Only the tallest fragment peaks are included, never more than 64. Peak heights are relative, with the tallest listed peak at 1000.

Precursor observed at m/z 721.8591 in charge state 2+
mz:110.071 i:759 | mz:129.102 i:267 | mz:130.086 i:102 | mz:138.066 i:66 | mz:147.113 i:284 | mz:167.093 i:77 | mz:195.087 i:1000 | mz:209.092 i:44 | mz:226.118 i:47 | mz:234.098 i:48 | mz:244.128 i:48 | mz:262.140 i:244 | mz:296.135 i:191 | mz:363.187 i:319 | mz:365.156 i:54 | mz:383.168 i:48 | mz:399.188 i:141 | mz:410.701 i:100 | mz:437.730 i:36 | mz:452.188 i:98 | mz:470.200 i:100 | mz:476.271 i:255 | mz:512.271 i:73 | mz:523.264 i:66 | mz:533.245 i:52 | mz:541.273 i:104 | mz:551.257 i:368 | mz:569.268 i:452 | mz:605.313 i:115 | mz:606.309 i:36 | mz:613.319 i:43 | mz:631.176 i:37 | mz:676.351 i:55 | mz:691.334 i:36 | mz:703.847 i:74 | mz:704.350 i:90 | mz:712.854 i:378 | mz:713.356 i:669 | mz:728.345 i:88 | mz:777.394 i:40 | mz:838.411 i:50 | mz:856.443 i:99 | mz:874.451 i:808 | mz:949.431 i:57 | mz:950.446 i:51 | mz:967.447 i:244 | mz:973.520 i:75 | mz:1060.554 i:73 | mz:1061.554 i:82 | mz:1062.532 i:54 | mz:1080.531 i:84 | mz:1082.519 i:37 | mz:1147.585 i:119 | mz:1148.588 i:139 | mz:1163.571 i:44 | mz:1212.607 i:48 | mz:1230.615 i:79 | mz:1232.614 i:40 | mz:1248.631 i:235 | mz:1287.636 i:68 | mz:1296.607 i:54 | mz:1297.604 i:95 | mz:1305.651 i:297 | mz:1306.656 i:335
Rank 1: HGTSSVPTAELTDK (0.99)
Formula: C60H99N17O24
Theoretical neutral mass: 1441.7049 Da
Precursor error: -0.9 ppm
Share of listed intensity explained: 84%
Cleavages seen: 13 of 13
Precursor neutral mass: 1441.704 Da
Annotated peaks:
mz,ion
110.071,immonium H
129.102,y1-H2O
130.086,y1-NH3
147.113,y1
167.093,a2
195.087,b2
244.128,y2-H2O
262.140,y2
296.135,b3
363.187,y3
365.156,b4-H2O
383.168,b4
399.188,PTAE internal
410.701,b9-H2O++
437.730,y8++
452.188,b5-H2O
470.200,b5
476.271,y4
512.271,PTAEL internal
541.273,a6
551.257,b6-H2O
569.268,b6
605.313,y5
613.319,PTAELT internal
676.351,y6
712.854,p-H2O++
777.394,y7
838.411,b9
856.443,y8-H2O
874.451,y8
949.431,b10-H2O
967.447,b10
973.520,y9
1060.554,y10
1061.554,y10 iso1
1080.531,b11
1147.585,y11
1148.588,y11 iso1
1163.571,b12-H2O
1230.615,y12-H2O
1248.631,y12
1287.636,y13-H2O
1296.607,b13
1305.651,y13
1306.656,y13 iso1

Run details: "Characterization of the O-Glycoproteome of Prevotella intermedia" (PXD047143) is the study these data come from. Sampled organism(s): Prevotella intermedia ATCC 25611 = DSM 20706. Experimental condition: strain: ATCC 25611. The proteins were cleaved with trypsin. The instrument in this experiment was Orbitrap Fusion Lumos.